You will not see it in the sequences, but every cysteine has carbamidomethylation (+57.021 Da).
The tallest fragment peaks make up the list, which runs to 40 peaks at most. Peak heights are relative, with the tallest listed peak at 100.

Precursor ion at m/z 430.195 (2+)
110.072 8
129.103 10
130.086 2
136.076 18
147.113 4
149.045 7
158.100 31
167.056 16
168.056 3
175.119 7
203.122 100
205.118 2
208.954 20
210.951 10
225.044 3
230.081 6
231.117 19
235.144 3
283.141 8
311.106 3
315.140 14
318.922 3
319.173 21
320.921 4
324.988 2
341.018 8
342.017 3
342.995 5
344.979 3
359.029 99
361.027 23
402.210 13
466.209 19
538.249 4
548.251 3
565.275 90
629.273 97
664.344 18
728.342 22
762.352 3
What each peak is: 136.08 -> Imm-Y; 175.12 -> y_1; 203.12 -> a_2; 231.12 -> b_2; 283.14 -> y_5-CH4SO^2; 311.11 -> internal YM[+15.9949]; 315.14 -> y_5^2; 319.17 -> y_3; 402.21 -> y_4-CH4SO; 466.21 -> y_4; 565.28 -> y_5-CH4SO; 629.27 -> y_5; 664.34 -> y_6-CH4SO; 728.34 -> y_6
Sequence: MVYM[+15.9949]GSR
Est. probability: 99%
Competing matches: none
Explained intensity: 61%
Bond coverage: 5 of 6
Order not fixed by the main ion series: G5-S6

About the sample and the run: The biological source of the sample is Homo sapiens. The fragments were produced by HCD.